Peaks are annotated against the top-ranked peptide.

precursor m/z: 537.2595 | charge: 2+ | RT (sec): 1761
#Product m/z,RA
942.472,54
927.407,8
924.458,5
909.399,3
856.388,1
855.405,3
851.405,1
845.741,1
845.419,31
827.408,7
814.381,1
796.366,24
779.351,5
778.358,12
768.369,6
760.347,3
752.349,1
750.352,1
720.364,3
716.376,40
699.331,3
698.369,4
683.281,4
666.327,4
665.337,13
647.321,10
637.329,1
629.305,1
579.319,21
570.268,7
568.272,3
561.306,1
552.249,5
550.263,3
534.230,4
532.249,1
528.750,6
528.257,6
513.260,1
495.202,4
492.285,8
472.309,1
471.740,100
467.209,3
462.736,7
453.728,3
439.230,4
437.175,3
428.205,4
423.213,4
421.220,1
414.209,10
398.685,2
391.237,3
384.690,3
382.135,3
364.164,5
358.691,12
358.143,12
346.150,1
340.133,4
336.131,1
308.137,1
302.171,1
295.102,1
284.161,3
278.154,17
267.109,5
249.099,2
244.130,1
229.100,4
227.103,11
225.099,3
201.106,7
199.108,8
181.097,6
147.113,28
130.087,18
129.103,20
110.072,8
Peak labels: y1 147.113, y2 278.154, y3 391.237, y4 492.285, y5 579.319, y6 716.376, y6++ 358.691, y7 845.419, y7++ 423.213, y8 942.472, y8++ 471.740, b2 229.100, b3 358.143, b4 495.202, b6 683.281, b7 796.366, b7++ 398.685, b8 927.407, y1-H2O 129.103, y1-NH3 130.087, y5-H2O 561.306, y6-H2O 698.369, y7-H2O 827.408, y7-H2O++ 414.209, y8-H2O 924.458, y8-H2O++ 462.736, b3-H2O 340.133, b7-H2O 778.358, b8-H2O 909.399, a2 201.106, a4 467.209, a7 768.369, precursor-H2O++ 528.257, precursor-NH3++ 528.750, internal PE-CO 199.108, internal HS 225.099, internal PE 227.103, internal EH-H2O 249.099, internal EH 267.109, internal STL-H2O 284.161, internal STL 302.171, internal PEH-H2O 346.150, internal PEH 364.164, internal HSTL 439.230, immonium H 110.072
Interpretation: MPEHSTLMK, near certain
PTMs: none
Theoretical neutral mass: 1072.5045 Da
Bonds covered: 8 of 8
Organism: Homo sapiens
Order taken from the database: none

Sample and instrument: This one is from Homo sapiens. Digestion enzyme: trypsin. The data were collected using HCD fragmentation.